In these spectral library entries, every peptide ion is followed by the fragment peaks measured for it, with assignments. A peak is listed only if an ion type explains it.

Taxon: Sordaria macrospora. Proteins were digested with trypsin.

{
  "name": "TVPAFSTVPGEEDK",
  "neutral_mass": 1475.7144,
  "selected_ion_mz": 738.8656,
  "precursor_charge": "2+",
  "ms2": {"120.0809": [7, "F immonium"], "141.1021": [24, "int. PA-CO"], "147.1132": [3, "y1"], "169.0971": [43, "int. PA"], "173.1286": [26, "a2"], "201.1236": [7, "b2"], "262.1395": [4, "y2"], "316.1652": [15, "int. PAF"], "391.1804": [3, "y3"], "403.1980": [6, "int. PAFS"], "504.2455": [5, "int. PAFST"], "528.1947": [8, "int. PGEED"], "577.2422": [4, "y5"], "585.3036": [12, "b6-H2O"], "603.3159": [5, "b6"], "638.8048": [14, "y12++"], "656.2877": [8, "y6-H2O"], "674.2994": [100, "y6"], "730.3552": [3, "prec-NH3++"], "773.3658": [15, "y7"], "874.4146": [14, "y8"], "943.4388": [3, "y9-H2O"], "961.4471": [30, "y9"], "1108.5176": [38, "y10"], "1179.5576": [15, "y11"], "1276.6029": [14, "y12"]}
}
Probability correct: 0.99